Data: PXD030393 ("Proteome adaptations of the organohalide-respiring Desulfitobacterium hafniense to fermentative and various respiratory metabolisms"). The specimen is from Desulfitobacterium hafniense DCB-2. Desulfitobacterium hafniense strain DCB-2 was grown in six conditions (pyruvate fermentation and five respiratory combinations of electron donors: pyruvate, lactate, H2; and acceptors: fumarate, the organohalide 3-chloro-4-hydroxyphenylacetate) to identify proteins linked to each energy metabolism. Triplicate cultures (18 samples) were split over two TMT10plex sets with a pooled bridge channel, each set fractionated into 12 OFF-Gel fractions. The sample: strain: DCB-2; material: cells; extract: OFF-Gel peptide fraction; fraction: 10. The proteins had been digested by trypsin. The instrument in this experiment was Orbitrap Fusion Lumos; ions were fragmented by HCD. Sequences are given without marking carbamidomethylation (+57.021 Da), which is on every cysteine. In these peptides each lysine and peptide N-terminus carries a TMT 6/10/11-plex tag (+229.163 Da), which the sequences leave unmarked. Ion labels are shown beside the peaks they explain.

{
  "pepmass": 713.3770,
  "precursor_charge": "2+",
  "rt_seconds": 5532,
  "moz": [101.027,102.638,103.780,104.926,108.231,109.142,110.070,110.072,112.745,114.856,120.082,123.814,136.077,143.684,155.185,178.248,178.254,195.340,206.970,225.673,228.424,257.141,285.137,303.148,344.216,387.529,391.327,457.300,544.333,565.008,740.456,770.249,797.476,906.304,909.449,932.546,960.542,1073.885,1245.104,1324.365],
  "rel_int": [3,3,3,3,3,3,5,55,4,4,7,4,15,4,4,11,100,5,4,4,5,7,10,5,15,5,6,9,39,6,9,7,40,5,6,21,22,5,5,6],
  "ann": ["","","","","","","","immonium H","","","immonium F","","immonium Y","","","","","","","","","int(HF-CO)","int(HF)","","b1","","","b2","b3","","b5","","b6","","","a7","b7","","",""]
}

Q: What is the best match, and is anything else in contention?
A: NLSPVGYHFY, probability 98%

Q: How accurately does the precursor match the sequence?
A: Against the calculated m/z of 713.3718, the error is +7.2 ppm.

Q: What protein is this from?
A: Sulfatase (Dhaf_3211, B8G1H8), residues 212 to 221.